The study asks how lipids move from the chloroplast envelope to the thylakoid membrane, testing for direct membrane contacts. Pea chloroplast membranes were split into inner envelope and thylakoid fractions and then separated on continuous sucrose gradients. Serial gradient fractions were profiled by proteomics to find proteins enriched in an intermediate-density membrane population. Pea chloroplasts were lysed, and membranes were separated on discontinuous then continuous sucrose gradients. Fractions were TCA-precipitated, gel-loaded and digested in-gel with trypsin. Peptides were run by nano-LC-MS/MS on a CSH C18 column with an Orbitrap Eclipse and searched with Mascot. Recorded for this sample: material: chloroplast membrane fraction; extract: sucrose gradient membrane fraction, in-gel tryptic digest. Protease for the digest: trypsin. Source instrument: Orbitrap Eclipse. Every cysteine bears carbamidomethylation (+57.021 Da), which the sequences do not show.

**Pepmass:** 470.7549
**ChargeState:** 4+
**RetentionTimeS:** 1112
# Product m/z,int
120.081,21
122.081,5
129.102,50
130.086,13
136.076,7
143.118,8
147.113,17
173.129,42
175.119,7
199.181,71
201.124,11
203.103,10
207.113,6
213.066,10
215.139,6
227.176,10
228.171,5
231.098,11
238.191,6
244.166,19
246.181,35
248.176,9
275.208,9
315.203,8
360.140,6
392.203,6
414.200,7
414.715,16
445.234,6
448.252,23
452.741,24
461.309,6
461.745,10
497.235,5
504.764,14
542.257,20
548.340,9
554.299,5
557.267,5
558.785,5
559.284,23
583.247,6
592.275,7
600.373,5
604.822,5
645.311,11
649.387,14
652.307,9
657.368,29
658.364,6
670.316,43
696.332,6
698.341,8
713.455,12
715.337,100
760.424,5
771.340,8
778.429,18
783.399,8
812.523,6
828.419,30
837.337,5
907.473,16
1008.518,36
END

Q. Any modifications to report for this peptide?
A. No, nothing to report.

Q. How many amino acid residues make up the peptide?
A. 17 amino acid residues.

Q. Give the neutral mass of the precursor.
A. M = (m/z − 1.00728) × 4 = 1878.990 Da.

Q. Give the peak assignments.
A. 147.113 y1, 275.208 y2, 461.309 y4, 548.340 y5, 649.387 y6, 778.429 y7, 907.473 y8, 1008.518 y9, 504.764 y9^2, 554.299 y10^2, 604.822 y11^2, 559.284 b5, 129.102 y1-H2O, 130.086 y1-NH3, 760.424 y7-H2O, 445.234 y8-H2O^2, 414.200 b4-NH3, 207.113 b4-H2O^2, 542.257 b5-NH3, 360.140 internal-TEE

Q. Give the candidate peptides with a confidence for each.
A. KTSNQLTVTEETSSVKK - firm, 99%
Looks chimeric with: KVIITAPAK (2+, m/z 470.81): 228.171 b2, 315.203 y3, 600.373 y6, 713.455 y7, 812.523 y8